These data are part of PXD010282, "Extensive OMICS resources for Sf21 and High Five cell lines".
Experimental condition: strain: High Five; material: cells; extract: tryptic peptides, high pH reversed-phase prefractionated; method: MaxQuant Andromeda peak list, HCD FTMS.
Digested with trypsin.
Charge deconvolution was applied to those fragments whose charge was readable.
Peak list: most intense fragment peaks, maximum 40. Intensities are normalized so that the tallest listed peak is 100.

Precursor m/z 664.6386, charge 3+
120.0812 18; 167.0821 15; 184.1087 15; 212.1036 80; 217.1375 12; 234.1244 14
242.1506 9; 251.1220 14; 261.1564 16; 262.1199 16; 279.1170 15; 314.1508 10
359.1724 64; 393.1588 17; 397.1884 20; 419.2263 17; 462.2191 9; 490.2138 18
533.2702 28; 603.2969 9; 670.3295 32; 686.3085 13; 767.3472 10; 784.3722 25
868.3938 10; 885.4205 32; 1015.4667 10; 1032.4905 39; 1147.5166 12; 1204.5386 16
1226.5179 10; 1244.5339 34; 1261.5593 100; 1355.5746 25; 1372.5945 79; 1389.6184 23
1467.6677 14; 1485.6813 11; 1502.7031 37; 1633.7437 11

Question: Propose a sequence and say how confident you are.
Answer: PNFMLQGGDFTNHNGTGGK
Certainty: very high, 99%

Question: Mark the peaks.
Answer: y13+ at 1261.56, b2+ at 212.10, y14-NH3+ at 1372.59, b3+ at 359.17, y10+ at 1032.49, y15+ at 1502.70, y13-NH3+ at 1244.53, y7+ at 670.33, y9+ at 885.42, y6+ at 533.27, y8+ at 784.37, y14+ at 1389.62, b4+ at 490.21, immonium F at 120.08, NFM internal at 393.16, y5+ at 419.23, y3+ at 261.16, NF internal at 262.12, y12+ at 1204.54, a2+ at 184.11, FM internal at 279.12, NF-CO internal at 234.12, FM-CO internal at 251.12, y14-H2O++ at 686.31, y11+ at 1147.52, y16+ at 1633.74, y15-NH3+ at 1485.68, y9-NH3+ at 868.39, y8-NH3+ at 767.35, y10-NH3+ at 1015.47, a4+ at 462.22, b5+ at 603.30, LQ internal at 242.15

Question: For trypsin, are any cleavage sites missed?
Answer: No missed cleavages.

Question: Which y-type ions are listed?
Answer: y3, y5, y6, y7, y8, y9, y10, y11, y12, y13, y14, y15 and y16.